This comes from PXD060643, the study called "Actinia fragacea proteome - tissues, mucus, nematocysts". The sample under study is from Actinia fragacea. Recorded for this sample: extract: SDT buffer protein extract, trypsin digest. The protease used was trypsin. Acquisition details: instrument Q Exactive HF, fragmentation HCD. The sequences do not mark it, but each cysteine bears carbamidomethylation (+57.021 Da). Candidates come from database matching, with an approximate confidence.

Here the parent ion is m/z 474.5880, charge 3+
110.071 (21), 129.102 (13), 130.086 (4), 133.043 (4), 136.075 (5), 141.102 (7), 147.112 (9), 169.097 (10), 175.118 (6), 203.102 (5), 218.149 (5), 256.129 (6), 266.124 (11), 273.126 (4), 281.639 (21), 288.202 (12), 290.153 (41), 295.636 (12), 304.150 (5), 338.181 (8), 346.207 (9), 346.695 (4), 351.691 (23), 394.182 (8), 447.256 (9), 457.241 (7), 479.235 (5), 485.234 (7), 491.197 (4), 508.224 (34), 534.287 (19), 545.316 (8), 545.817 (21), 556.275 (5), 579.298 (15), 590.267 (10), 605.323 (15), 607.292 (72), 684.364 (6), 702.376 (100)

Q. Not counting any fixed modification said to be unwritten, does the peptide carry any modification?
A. The answer is no.

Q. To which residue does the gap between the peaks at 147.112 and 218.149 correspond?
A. They sit 71.037 apart, and that matches alanine (A) (residue mass 71.037).

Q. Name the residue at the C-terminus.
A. K, lysine.

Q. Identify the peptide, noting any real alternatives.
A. GAHQNVIPASTGAAK
Conf.: high, 99%

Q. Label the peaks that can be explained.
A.
147.11  y1+ +K
218.15  y2+ +A
346.21  y4+ +GA
447.26  y5+ +T
534.29  y6+ +S
605.32  y7+ +A
702.38  y8+ +P
351.69  y8++
266.12  b3+ +GAH
394.18  b4+ +Q
508.22  b5+ +N
607.29  b6+ +V
304.15  b6++
129.10  y1-H2O+
130.09  y1-NH3+
684.36  y8-H2O+
491.20  b5-NH3+
590.27  b6-NH3+
295.64  b6-NH3++
579.30  a6+
141.10  internal-PA-CO
169.10  internal-PA
256.13  internal-PAS
479.24  internal-HQNV
485.23  internal-PASTGA
110.07  immonium H

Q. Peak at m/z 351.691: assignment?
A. At m/z 351.691: y8++, corresponding to the last 8 residues (PASTGAAK), charge 2+.

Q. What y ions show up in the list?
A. y1, y2, y4, y5, y6, y7 and y8.

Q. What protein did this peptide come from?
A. Glyceraldehyde-3-phosphate dehydrogenase (LOC116300146, A0A6P8I9T7, Actinia tenebrosa), residues 200 to 214.